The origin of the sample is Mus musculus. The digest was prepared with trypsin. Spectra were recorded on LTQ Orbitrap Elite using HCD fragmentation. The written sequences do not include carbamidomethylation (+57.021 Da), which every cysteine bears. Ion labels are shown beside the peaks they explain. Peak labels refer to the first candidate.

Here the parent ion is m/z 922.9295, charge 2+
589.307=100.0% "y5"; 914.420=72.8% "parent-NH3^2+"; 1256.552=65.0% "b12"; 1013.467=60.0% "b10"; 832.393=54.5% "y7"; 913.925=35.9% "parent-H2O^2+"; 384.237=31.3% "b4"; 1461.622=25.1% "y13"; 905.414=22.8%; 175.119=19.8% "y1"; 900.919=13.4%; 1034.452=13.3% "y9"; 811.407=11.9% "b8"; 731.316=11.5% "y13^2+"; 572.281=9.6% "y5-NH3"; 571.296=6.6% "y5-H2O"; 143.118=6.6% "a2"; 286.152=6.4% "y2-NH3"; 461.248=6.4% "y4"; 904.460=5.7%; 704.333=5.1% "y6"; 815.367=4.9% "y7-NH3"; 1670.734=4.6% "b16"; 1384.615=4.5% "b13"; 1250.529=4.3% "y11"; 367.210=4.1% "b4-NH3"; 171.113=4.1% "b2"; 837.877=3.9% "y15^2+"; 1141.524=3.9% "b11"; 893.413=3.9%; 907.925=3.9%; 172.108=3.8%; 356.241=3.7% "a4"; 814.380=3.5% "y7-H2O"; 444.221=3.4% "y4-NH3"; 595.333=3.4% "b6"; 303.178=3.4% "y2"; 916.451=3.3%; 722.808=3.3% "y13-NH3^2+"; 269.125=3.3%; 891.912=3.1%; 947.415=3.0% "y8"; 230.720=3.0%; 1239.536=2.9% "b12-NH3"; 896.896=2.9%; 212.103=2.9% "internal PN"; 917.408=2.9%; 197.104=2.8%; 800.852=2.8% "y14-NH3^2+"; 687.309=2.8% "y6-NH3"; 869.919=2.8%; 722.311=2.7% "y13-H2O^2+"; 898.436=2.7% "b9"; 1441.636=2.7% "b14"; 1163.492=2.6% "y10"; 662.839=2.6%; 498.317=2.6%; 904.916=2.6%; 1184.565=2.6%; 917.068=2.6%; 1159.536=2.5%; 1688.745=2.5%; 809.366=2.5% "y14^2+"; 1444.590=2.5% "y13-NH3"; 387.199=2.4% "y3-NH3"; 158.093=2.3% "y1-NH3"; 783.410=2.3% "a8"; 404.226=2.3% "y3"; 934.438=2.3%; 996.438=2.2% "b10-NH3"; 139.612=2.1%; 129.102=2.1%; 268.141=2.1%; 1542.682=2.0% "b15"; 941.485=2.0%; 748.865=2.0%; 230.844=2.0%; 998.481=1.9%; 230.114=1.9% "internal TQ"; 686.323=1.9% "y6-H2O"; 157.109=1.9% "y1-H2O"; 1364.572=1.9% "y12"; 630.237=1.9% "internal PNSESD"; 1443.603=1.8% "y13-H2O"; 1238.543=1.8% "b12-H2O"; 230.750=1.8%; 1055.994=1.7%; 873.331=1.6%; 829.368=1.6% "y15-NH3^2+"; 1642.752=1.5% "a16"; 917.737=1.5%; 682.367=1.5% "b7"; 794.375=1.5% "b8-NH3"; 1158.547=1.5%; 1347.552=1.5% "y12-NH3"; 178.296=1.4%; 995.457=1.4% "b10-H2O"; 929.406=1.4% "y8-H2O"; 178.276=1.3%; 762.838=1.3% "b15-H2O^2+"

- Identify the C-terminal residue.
  The residue is arginine (R).

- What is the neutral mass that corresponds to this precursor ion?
  With 1.00728 as the proton mass, (m/z − 1.00728) × 2 = 1843.844 Da.

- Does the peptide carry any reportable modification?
  No, nothing to report.

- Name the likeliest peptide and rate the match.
  GLGRPNSESDQDQGTQR (confidence 99%)